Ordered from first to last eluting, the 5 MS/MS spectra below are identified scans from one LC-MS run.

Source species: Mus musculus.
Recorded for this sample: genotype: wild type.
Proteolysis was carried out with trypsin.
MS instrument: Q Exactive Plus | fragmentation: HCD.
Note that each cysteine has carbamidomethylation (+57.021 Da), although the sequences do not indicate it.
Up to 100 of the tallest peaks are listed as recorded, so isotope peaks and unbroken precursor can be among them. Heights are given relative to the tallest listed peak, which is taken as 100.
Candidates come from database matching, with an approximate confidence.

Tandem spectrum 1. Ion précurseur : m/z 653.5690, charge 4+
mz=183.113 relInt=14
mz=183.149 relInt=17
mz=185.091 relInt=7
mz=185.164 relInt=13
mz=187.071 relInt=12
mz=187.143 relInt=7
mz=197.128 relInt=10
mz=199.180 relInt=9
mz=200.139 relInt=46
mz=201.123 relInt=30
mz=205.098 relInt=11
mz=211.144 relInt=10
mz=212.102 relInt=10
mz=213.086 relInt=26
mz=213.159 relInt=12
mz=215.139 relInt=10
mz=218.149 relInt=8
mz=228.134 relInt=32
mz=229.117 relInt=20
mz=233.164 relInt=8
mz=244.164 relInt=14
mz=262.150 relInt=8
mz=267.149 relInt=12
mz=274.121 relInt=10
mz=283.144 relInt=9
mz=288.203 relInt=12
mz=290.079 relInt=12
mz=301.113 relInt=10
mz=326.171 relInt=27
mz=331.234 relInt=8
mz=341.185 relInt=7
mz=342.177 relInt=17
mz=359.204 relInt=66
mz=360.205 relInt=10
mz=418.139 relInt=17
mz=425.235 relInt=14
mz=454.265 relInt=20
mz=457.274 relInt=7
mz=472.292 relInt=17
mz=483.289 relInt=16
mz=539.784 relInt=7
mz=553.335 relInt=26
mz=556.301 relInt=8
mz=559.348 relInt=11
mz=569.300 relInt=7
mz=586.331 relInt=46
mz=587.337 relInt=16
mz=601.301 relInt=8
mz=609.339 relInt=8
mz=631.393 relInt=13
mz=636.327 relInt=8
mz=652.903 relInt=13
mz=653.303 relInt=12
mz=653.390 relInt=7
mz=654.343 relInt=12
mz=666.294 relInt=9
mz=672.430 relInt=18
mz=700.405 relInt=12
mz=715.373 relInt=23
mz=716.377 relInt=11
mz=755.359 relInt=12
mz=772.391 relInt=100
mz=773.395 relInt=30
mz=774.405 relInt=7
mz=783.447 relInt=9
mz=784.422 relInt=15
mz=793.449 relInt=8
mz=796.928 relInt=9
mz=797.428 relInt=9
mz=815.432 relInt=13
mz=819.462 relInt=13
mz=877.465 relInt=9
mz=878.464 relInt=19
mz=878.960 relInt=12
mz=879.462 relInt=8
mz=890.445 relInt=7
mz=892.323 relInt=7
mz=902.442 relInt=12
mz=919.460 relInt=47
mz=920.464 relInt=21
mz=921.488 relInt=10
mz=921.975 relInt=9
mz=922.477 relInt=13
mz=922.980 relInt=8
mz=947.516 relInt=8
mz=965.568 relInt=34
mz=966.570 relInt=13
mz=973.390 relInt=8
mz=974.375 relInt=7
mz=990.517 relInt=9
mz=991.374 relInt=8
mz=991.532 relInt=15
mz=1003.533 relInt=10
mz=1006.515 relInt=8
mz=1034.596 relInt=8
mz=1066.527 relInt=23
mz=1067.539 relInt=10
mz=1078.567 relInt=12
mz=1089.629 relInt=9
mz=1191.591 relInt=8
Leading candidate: CEQCQSVVKPDIVFFGENLPSR at M+2
Chance of being right: 99%
Explained peaks:
mz,ion
772.391,y7
359.204,y3
919.460,y8
586.331,y5
228.134,y4-NH3++
773.395,y7 isotope
326.171,int. PDI
1066.527,y9
715.373,y6
920.464,y8 isotope
454.265,int. KPDI
472.292,y4
418.139,b3
342.177,y3-NH3
587.337,y5 isotope
425.235,int. PDIV
755.359,y7-NH3
290.079,b2
902.442,y8-NH3
716.377,y6 isotope
360.205,y3 isotope
301.113,int. GEN
1067.539,y9 isotope
666.294,b11++
973.390,b8-H2O
262.150,y2
892.323,b7
569.300,y5-NH3
774.405,y7 2nd isotope
974.375,b8-NH3
341.185,y3-H2O

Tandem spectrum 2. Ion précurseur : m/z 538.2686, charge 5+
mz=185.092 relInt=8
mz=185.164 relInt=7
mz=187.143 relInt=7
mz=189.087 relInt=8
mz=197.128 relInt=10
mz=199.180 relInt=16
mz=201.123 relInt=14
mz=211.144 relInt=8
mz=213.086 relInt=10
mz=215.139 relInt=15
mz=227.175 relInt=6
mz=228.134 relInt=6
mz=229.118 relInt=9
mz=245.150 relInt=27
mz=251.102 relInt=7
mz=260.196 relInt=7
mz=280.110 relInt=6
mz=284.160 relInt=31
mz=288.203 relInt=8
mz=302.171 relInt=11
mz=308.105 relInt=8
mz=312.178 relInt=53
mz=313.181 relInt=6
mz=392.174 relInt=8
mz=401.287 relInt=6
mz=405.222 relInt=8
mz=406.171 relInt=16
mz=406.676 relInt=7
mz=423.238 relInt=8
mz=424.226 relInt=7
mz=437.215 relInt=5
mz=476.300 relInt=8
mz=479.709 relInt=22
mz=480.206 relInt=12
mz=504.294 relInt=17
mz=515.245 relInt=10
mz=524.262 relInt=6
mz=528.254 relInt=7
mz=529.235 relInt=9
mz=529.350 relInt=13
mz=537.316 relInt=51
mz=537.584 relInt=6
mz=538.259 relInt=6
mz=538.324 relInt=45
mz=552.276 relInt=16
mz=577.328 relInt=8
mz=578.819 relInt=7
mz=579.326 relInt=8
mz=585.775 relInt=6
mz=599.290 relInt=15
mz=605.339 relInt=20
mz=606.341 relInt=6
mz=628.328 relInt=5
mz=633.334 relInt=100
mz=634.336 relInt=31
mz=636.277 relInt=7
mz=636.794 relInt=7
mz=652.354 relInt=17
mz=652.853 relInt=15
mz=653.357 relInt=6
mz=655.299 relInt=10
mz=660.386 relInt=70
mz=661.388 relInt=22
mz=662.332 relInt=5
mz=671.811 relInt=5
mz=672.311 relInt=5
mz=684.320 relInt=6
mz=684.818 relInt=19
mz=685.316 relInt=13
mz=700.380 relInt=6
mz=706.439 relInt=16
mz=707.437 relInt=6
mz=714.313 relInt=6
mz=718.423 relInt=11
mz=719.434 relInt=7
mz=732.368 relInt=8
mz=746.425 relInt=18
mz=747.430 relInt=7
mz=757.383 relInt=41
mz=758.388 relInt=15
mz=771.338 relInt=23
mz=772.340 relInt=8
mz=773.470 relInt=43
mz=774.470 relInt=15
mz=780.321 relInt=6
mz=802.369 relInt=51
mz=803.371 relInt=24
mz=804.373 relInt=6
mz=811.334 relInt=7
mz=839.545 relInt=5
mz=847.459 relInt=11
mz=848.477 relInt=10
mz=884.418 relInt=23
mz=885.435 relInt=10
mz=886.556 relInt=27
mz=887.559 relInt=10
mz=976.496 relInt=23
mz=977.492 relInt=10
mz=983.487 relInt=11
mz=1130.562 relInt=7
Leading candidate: RFTVELPDCSLTHFVLGDATDHR at M+1
Chance of being right: 99%
Explained peaks:
mz,ion
633.334,b5
312.178,y2
284.160,int. SLT-H2O
634.336,b5 isotope
771.338,y7
884.418,y8
605.339,a5
746.425,b6
504.294,b4
599.290,y5
983.487,y9
302.171,int. SLT
718.423,a6
476.300,a4
772.340,y7 isotope
405.222,b3
732.368,y13-H2O++
1130.562,y10
747.430,b6 isotope
528.254,y4
714.313,y6
313.181,y2 isotope
606.341,a5 isotope

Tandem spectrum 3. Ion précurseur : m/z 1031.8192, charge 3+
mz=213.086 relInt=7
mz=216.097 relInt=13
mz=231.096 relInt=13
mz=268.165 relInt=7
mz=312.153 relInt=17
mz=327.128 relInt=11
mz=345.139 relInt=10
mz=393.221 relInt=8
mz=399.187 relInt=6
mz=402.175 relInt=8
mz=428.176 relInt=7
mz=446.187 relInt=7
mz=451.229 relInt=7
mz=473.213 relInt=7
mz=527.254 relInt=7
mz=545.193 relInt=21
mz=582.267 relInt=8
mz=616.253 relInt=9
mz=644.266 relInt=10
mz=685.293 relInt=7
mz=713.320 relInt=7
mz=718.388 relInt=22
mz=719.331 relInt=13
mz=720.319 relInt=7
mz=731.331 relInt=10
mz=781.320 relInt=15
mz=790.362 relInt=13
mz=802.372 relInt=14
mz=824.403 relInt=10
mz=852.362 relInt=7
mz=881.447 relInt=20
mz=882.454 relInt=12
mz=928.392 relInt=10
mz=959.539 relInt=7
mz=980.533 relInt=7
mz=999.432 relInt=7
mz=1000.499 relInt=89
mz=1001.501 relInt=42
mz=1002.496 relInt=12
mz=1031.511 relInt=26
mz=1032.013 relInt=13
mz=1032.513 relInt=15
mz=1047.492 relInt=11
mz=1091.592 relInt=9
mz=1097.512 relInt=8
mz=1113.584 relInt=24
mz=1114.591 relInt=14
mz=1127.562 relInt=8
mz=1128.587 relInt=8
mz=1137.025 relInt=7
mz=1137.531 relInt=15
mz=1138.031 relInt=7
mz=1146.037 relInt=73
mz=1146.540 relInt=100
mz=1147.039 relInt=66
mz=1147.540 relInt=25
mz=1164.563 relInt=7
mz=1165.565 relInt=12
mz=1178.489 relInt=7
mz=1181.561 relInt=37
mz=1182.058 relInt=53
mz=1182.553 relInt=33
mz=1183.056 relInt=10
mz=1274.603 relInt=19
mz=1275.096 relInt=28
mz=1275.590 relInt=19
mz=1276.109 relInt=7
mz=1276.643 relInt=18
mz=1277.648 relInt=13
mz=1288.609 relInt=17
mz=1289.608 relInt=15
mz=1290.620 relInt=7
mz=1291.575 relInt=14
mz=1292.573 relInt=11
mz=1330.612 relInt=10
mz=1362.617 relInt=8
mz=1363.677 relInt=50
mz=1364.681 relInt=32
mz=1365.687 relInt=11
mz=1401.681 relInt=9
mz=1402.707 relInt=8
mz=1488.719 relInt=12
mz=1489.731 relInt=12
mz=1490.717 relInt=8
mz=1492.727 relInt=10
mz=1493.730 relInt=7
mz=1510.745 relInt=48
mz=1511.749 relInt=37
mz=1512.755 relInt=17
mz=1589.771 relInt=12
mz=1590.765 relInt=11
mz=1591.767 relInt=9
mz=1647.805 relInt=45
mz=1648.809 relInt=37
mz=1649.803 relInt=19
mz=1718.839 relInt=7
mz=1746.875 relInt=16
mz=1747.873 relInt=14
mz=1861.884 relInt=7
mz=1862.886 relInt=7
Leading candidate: VTESQWAPTCADVHFSYLPLAHMFER at M+1
Chance of being right: 99%
Explained peaks:
mz,ion
1146.540,y19++ isotope
1000.499,y8
1146.037,y19++
1147.039,y19++ 2nd isotope
1182.058,y20++ isotope
1363.677,y11
1510.745,y12
1647.805,y13
1001.501,y8 isotope
1648.809,y13 isotope
1181.561,y20++
1511.749,y12 isotope
1182.553,y20++ 2nd isotope
1364.681,y11 isotope
1275.096,y21++ isotope
1147.540,y19++ 3rd isotope
1113.584,y9
1274.603,y21++
1275.590,y21++ 2nd isotope
1649.803,y13 2nd isotope
1276.643,y10
312.153,b3-H2O
1512.755,y12 2nd isotope
1746.875,y14
1137.531,y19-NH3++
1114.591,y9 isotope
1747.873,y14 isotope
802.372,b7
1277.648,y10 isotope
790.362,y6
216.097,int. SQ
719.331,y5
231.096,int. TE
1002.496,y8 2nd isotope
327.128,int. ESQ-H2O
1365.687,y11 2nd isotope
1183.056,y20++ 3rd isotope
1492.727,y12-H2O
731.331,b6
824.403,y13++
345.139,int. ESQ
644.266,int. PTCADV
402.175,int. SQW
1097.512,y18++
582.267,y4
1137.025,y19-H2O++
1861.884,y15
213.086,int. TE-H2O
1493.730,y12-H2O isotope
1862.886,y15 isotope
451.229,y3
713.320,b6-H2O
473.213,int. SQWA
1138.031,y19-NH3++ isotope
446.187,int. TESQ
399.187,b4-H2O

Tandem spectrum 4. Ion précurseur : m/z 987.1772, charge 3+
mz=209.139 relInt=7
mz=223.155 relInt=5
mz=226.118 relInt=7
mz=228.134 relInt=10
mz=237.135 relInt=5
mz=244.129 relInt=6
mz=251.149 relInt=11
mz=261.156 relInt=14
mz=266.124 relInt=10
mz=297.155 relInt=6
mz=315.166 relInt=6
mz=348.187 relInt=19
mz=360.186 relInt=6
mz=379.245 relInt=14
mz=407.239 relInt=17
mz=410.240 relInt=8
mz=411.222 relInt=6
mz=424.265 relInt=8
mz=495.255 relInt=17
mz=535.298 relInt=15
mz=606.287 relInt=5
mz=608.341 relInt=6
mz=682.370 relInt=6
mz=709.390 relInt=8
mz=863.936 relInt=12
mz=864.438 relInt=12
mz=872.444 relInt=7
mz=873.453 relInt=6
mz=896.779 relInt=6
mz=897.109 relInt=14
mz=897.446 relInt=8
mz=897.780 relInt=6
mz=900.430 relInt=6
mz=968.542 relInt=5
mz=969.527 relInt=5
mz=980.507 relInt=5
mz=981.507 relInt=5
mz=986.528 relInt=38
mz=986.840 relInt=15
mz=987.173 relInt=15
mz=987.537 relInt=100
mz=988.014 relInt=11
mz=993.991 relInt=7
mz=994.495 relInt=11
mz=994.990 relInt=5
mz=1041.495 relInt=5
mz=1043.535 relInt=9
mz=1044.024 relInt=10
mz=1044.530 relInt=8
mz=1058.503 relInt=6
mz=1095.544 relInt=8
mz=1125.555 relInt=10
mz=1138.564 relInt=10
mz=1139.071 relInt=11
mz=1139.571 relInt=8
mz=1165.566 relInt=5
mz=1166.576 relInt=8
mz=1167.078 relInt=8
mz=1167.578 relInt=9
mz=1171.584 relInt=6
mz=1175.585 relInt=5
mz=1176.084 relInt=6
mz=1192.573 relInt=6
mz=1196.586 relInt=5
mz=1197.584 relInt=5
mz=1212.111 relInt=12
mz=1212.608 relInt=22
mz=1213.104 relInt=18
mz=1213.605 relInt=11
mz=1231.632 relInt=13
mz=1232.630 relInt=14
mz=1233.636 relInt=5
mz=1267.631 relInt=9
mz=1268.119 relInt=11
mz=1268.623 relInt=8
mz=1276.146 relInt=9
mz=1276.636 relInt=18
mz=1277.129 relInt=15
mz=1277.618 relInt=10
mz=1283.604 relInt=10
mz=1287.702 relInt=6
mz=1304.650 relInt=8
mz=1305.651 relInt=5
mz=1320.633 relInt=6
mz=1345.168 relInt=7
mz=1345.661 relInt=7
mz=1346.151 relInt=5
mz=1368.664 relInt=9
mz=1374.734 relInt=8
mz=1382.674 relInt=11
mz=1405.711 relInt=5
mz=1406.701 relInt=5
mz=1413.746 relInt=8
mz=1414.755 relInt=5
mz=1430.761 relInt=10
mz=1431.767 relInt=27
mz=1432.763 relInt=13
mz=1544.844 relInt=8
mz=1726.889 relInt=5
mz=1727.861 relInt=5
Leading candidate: GVLHQFSGTETNRIWPYVYTLFSNK at M+2
Chance of being right: 99%
Explained peaks:
mz,ion
1212.608,y20++ isotope
348.187,y3
1213.104,y20++ 2nd isotope
495.255,y4
407.239,b4
535.298,b5
897.109,y22+++ isotope
261.156,y2
379.245,a4
1232.630,y10 isotope
1231.632,y10
864.438,b15++ isotope
1212.111,y20++
863.936,b15++
1139.071,y19++ isotope
994.495,b17++ isotope
1213.605,y20++ 3rd isotope
1138.564,y19++
1267.631,y21-NH3++
1043.535,b18++
1276.146,y21++
1167.578,b20-H2O++ 2nd isotope
709.390,y6
1139.571,y19++ 2nd isotope
1167.078,b20-H2O++ isotope
1166.576,b20-H2O++
897.446,y22+++ 2nd isotope
993.991,b17++
872.444,y7
896.779,y22+++
873.453,y7 isotope
897.780,y22+++ 3rd isotope
682.370,b6
1176.084,b20++ isotope
608.341,y5
244.129,y2-NH3
994.990,b17++ 2nd isotope
1175.585,b20++
1726.889,b15
980.507,precursor-H2O+++
1233.636,y10 2nd isotope

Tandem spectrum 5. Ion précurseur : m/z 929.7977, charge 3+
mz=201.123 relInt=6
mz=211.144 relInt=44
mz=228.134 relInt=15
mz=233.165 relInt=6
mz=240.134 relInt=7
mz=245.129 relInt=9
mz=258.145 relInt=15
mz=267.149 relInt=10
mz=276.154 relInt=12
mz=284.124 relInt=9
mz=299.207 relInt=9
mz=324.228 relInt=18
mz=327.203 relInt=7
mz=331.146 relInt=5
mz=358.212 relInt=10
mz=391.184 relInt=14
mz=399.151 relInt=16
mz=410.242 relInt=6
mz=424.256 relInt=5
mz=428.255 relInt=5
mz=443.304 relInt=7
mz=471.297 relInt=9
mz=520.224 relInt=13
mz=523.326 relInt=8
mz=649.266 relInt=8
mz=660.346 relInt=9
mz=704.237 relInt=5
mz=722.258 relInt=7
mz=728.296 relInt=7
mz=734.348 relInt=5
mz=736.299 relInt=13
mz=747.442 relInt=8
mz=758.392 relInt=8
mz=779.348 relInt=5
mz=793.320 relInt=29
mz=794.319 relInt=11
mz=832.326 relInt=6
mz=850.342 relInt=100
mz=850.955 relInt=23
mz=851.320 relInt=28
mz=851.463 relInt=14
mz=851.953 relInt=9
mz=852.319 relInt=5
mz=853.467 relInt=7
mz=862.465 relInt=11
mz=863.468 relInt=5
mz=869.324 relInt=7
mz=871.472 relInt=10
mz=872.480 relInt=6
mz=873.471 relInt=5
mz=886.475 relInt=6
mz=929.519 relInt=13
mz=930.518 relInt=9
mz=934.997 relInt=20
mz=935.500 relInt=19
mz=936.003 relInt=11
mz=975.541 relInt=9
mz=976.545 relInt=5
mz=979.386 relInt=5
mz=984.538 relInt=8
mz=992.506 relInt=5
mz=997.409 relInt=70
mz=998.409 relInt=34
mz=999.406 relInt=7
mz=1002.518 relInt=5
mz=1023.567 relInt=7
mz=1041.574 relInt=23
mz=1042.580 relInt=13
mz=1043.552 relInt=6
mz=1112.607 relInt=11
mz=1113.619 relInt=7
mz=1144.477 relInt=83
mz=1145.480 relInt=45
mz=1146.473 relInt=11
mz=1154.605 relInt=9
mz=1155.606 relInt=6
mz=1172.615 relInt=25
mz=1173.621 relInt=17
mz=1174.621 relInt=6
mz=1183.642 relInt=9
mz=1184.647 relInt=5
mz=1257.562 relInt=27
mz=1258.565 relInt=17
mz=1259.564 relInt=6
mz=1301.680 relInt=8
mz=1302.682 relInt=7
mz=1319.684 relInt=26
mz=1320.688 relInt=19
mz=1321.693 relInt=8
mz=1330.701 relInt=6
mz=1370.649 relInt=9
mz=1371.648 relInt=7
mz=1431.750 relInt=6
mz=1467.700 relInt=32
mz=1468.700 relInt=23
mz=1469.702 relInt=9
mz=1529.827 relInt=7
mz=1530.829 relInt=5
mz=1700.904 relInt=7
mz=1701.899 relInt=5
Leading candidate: AVGVTIGCILGMFPLIFFGGSEEDEK at M+1
Chance of being right: 99%
Explained peaks:
mz,ion
850.342,y8
1144.477,y10
997.409,y9
1145.480,y10 isotope
211.144,int. PL
998.409,y9 isotope
1467.700,y13
793.320,y7
1257.562,y11
1319.684,b13
1172.615,b12
1041.574,b11
1468.700,y13 isotope
1320.688,b13 isotope
324.228,int. PLI
1173.621,b12 isotope
1258.565,y11 isotope
228.134,b3
258.145,y2-H2O
391.184,y3
736.299,y6
1042.580,b11 isotope
520.224,y4
276.154,y2
1146.473,y10 2nd isotope
794.319,y7 isotope
871.472,b9
358.212,int. FPL
1469.702,y13 2nd isotope
299.207,a4
245.129,int. FP
1370.649,y12
1154.605,b12-H2O
471.297,int. FPLI
1301.680,b13-H2O
649.266,y5
1321.693,b13 2nd isotope
523.326,b6-H2O
758.392,b8
999.406,y9 2nd isotope
1023.567,b11-H2O
1302.682,b13-H2O isotope
1371.648,y12 isotope
853.467,b9-H2O
327.203,b4
1529.827,b15
201.123,int. VT
1174.621,b12 2nd isotope
410.242,b5-H2O
1155.606,b12-H2O isotope
832.326,y8-H2O
1259.564,y11 2nd isotope
872.480,b9 isotope
1530.829,b15 isotope
428.255,b5
734.348,y13++
331.146,int. IGC